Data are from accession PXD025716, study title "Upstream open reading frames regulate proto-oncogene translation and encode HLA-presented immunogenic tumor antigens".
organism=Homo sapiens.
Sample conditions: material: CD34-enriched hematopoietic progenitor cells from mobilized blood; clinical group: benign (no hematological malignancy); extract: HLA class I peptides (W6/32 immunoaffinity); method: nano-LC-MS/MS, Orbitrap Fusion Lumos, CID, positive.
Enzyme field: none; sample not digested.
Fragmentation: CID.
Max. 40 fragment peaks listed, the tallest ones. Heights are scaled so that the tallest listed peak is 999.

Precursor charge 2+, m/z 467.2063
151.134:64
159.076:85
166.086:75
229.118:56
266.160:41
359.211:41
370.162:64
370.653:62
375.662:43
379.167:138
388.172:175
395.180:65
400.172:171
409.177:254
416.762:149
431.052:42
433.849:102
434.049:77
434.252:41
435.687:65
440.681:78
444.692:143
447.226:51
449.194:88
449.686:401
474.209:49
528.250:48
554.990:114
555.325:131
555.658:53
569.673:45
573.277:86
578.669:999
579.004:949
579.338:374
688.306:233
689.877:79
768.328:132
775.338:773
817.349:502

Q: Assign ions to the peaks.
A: y1 +F = 166.086, y4 +HGN = 474.209, y5 +V = 573.277, y6 +D = 688.306, y7 +S = 775.338, y7²⁺ = 388.172, b2 +SA = 159.076, b8 = 768.328, y7-H2O²⁺ = 379.167, b8-H2O²⁺ = 375.662

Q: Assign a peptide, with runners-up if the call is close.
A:
1) SASDVHGNF, secure

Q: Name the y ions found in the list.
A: y1, y4, y5, y6 and y7.